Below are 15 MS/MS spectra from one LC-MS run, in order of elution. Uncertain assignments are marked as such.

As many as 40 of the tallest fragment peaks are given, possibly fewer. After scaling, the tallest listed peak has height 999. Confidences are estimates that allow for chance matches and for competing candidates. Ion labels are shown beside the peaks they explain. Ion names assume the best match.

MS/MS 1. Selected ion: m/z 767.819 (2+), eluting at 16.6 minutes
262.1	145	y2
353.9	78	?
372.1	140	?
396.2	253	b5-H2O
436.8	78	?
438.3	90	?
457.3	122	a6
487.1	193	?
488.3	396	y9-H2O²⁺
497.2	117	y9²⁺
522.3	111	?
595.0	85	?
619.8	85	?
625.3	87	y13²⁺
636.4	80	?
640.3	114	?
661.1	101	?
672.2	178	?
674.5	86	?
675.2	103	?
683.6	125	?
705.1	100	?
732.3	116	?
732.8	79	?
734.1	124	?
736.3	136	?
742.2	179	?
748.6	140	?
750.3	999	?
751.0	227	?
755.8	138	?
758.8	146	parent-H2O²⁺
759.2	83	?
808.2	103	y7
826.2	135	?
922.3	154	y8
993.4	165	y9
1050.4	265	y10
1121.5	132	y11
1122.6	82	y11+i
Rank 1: IDGGAAGANDDNSDSR, probability 0.90
Formula: C57H91N21O29 | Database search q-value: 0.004 | Precursor neutral mass: 1533.623 Da

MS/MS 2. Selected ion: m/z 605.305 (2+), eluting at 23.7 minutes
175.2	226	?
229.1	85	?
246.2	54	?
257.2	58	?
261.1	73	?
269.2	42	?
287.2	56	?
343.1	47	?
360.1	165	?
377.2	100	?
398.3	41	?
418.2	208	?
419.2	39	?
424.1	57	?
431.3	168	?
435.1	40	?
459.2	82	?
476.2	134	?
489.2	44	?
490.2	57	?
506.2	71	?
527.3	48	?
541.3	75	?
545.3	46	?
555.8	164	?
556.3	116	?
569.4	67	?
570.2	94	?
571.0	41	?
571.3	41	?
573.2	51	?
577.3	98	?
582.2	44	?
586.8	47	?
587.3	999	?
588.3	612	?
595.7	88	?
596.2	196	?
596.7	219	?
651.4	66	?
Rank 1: not identified
Precursor neutral mass: 1208.595 Da

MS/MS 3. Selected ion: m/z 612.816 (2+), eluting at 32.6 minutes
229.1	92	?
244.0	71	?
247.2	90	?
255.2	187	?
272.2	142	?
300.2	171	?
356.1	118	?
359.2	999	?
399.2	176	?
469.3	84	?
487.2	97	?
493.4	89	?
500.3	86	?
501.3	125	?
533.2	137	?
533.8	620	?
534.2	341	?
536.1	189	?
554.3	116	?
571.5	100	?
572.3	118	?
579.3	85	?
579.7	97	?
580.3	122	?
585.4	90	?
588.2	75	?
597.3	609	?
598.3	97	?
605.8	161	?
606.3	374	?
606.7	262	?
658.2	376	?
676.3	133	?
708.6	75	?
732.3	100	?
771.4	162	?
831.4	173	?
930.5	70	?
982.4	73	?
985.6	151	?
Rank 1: unknown
Precursor neutral mass: 1223.617 Da

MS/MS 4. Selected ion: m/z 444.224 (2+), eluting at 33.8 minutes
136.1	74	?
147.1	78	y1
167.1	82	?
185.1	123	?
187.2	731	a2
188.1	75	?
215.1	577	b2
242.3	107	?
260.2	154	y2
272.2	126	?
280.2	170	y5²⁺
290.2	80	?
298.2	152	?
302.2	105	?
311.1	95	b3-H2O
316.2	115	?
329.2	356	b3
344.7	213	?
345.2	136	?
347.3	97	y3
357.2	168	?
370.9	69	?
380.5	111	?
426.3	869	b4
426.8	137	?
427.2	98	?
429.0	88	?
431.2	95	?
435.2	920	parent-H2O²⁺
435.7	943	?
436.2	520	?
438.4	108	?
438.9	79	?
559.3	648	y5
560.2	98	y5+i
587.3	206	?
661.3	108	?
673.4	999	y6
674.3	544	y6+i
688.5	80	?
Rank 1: DVNPDSLK, probability 0.90
Formula: C37H62N10O15 | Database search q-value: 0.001 | Precursor neutral mass: 886.433 Da

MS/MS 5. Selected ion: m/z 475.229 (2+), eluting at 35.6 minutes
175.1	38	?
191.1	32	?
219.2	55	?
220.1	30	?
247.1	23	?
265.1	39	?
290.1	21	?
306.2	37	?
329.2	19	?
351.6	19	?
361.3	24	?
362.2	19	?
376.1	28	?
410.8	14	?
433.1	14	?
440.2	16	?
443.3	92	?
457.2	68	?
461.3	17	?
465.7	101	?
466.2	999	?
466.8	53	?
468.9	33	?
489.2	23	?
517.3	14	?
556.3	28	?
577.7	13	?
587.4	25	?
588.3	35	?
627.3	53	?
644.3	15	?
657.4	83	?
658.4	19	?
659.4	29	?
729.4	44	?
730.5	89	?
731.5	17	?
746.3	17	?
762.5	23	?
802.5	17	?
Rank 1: none found
Precursor neutral mass: 948.443 Da

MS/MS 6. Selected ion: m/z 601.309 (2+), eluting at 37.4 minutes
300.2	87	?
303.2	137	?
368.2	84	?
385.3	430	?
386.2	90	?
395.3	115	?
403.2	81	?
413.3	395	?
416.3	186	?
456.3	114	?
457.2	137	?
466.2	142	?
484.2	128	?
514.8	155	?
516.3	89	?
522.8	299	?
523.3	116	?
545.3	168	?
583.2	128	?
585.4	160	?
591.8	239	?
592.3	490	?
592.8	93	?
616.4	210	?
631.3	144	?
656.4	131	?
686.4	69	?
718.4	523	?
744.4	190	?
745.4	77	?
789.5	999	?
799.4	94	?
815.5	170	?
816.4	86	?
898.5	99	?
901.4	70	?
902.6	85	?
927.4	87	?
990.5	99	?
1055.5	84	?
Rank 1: unidentified
Precursor neutral mass: 1200.603 Da

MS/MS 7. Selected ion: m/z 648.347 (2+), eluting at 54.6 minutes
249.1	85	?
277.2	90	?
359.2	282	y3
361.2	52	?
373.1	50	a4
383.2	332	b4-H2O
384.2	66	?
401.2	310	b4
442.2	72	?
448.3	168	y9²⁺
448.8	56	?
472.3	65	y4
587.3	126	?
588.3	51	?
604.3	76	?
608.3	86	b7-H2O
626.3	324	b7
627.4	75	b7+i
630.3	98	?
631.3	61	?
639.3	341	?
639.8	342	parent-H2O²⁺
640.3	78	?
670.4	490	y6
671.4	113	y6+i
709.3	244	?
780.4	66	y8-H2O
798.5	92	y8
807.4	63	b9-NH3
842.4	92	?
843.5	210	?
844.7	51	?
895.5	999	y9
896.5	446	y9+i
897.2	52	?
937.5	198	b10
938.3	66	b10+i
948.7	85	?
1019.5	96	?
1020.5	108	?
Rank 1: LASEPGAPTLPSR, probability 0.90
Formula: C56H94N16O19 | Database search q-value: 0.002 | Precursor neutral mass: 1294.679 Da

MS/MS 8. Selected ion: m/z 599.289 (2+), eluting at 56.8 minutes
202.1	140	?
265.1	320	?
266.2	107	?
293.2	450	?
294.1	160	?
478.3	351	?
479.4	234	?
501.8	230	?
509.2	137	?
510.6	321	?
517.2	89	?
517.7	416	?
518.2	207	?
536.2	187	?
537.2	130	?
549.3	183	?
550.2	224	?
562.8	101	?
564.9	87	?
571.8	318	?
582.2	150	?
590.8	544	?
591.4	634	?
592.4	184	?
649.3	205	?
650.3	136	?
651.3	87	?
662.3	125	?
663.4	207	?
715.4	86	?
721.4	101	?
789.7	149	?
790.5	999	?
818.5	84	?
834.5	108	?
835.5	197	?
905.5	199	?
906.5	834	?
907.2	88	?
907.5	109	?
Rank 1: unknown
Precursor neutral mass: 1196.563 Da

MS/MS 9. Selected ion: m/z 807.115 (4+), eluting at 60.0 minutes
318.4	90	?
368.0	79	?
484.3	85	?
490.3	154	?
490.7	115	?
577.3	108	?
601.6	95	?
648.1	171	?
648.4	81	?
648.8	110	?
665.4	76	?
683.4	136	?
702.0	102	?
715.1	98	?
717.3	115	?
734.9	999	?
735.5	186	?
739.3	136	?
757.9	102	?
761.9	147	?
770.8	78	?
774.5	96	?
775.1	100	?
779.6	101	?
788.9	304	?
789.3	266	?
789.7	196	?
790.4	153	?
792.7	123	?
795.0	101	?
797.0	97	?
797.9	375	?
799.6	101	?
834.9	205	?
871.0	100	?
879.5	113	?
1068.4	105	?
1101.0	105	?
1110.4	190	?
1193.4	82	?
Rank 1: unidentified
Precursor neutral mass: 3224.431 Da

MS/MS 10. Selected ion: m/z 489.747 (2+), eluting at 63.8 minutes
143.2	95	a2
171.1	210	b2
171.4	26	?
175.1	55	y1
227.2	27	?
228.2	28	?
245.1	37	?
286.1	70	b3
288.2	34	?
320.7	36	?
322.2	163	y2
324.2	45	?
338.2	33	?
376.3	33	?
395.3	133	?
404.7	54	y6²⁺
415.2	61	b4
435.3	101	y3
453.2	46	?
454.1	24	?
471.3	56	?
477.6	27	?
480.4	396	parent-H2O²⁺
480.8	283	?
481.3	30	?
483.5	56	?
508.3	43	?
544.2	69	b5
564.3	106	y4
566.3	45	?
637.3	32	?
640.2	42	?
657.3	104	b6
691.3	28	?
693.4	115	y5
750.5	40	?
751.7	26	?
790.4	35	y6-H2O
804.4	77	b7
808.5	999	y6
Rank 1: AVDEELFR, probability 0.98
Formula: C43H67N11O15 | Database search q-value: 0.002 | Precursor neutral mass: 977.479 Da

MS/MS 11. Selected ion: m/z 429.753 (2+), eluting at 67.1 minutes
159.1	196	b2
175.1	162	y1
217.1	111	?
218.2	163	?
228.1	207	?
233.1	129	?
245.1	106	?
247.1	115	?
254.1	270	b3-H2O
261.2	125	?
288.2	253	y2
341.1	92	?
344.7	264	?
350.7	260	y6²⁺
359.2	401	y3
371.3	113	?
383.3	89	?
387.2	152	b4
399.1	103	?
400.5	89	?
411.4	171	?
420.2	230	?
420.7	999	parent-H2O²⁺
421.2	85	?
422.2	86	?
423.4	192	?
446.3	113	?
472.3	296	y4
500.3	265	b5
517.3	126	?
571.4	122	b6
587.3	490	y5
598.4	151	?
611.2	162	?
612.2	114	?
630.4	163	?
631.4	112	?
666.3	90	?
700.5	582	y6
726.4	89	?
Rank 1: ASLDLALR, probability 0.98
Formula: C37H67N11O12 | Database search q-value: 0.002 | Precursor neutral mass: 857.491 Da

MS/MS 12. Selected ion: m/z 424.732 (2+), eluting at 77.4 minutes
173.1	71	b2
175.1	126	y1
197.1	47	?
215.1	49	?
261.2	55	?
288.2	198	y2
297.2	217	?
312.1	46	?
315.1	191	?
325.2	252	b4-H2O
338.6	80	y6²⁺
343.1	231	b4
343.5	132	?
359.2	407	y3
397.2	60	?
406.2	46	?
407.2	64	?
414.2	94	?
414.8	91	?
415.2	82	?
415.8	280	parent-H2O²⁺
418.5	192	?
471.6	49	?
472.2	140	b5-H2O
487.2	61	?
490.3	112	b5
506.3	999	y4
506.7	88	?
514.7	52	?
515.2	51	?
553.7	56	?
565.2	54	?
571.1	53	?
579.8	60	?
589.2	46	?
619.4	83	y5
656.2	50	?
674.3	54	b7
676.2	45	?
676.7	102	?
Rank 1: GDGLFALR, probability 0.95
Formula: C38H61N11O11 | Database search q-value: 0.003 | Precursor neutral mass: 847.449 Da

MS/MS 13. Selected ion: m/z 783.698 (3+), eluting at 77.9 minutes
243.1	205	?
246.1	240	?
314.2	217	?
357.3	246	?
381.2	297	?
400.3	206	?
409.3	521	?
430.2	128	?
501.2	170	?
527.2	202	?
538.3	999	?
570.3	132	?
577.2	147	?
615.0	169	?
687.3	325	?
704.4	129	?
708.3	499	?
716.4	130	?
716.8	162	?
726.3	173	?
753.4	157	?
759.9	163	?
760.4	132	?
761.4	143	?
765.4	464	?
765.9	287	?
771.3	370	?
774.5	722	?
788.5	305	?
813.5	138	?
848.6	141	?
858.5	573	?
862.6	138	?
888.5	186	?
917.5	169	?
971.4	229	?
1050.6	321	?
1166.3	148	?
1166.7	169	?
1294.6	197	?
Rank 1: unidentified
Precursor neutral mass: 2348.072 Da

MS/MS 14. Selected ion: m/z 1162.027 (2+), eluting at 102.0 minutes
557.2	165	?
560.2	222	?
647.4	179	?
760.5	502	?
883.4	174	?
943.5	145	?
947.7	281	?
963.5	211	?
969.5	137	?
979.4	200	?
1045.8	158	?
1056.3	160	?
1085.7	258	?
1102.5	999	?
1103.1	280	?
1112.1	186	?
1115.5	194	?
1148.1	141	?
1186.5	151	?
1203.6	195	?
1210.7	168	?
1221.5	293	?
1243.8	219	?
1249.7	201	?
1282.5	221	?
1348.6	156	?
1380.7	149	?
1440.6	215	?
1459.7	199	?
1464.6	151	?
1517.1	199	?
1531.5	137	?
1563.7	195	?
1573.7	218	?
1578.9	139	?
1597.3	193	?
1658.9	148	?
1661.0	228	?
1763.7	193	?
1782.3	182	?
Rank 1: no reliable match
Precursor neutral mass: 2322.039 Da

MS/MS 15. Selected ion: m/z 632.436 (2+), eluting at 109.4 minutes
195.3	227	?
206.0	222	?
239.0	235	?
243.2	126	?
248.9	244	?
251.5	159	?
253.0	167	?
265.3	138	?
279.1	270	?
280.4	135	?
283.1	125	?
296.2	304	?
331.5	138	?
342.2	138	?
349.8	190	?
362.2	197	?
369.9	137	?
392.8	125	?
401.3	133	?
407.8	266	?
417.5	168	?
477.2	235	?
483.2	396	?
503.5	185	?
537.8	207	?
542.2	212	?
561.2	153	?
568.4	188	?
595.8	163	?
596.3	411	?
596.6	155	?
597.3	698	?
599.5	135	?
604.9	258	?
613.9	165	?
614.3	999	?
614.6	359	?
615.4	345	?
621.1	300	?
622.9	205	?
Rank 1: none found
Precursor neutral mass: 1262.857 Da

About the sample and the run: The origin of the sample is Prymnesium parvum. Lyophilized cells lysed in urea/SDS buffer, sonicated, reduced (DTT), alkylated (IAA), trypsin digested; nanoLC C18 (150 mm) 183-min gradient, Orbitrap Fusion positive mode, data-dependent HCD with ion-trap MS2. The sample: strain: 12B1; material: lyophilized cell pellet; extract: tryptic peptides (urea/SDS lysate). Digestion enzyme: trypsin. Tandem mass spectra were obtained on Orbitrap Fusion by means of CID fragmentation. Fragment masses are of low resolution, good to about 0.5 m/z.